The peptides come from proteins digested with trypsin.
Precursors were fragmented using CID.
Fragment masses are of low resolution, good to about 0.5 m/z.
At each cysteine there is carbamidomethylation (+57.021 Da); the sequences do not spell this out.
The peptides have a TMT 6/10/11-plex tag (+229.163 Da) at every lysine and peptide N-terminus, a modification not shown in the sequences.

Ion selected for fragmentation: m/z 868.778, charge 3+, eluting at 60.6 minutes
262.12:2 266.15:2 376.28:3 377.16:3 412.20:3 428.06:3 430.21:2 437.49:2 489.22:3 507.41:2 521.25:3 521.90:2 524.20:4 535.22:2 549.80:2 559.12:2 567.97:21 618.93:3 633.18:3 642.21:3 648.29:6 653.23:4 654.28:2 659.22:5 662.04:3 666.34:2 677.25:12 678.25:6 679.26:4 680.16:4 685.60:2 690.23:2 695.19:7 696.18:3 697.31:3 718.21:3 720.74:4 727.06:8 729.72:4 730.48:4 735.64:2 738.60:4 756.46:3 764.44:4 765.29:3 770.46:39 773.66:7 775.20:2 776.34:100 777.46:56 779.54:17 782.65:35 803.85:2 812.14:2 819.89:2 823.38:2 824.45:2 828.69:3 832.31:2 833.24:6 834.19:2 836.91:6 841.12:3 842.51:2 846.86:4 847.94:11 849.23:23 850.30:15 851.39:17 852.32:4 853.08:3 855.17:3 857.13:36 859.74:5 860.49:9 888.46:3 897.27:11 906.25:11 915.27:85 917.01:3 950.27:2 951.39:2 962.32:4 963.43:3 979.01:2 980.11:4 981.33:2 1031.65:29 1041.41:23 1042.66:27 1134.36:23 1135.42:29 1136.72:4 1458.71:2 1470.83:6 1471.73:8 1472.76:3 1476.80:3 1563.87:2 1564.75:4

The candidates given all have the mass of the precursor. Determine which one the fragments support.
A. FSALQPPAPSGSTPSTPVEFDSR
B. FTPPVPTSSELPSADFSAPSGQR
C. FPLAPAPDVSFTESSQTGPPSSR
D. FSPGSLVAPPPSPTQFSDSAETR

Answer: A, FSALQPPAPSGSTPSTPVEFDSR.

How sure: 99%
Ions assigned: b5 776.34, y18++ 915.27, b5 13C 777.46, y15++ 782.65, y7 849.23, b8 1041.41, y10 1134.36, y10++ 567.97, y7 13C 850.30, y18-NH3++ or y18-H2O++ 906.25, b13-H2O++ 727.06, b4 648.29, y4 524.20, y13++ 690.23, y8 950.27, b3 535.22, y2 262.12, y19++ 979.01